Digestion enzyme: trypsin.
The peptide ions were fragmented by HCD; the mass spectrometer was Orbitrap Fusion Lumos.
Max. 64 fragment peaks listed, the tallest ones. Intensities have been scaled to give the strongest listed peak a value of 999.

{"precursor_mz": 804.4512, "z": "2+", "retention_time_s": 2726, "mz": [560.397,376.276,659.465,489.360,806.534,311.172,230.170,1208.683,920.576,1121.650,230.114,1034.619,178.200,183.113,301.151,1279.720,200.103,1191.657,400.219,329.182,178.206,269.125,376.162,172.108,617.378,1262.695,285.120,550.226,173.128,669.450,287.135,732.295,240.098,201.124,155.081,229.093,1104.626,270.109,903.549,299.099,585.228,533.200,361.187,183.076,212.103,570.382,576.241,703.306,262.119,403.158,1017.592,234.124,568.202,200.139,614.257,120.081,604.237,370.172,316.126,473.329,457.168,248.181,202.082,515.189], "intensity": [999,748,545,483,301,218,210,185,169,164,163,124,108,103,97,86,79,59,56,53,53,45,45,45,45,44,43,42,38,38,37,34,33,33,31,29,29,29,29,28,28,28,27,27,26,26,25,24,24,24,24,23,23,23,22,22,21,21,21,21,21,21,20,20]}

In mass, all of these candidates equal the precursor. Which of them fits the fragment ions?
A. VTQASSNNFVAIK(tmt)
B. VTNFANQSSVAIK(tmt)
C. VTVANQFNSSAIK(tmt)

Option A.

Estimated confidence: high, 99%
Fragment assignments: 376.276: y1; 489.360: y2; 560.397: y3; 659.465: y4; 806.534: y5; 920.576: y6; 1034.619: y7; 1121.650: y8; 1208.683: y9; 1279.720: y10; 201.124: b2; 329.182: b3; 400.219: b4; 903.549: y6-17; 1017.592: y7-17; 1104.626: y8-17; 1191.657: y9-17; 1262.695: y10-17; 183.113: b2-18; 311.172: b3-18; 173.128: a2; 172.108: internal QA-28; 200.103: internal QA; 202.082: internal SN; 212.103: internal TQ-18; 229.093: internal NN; 230.114: internal TQ; 234.124: internal NF-28; 262.119: internal NF; 269.125: internal QAS-18; 287.135: internal QAS; 301.151: internal TQA; 316.126: internal SNN; 361.187: internal NFV; 376.162: internal NNF; 403.158: internal SSNN; 120.081: immonium F; 230.170: intact tag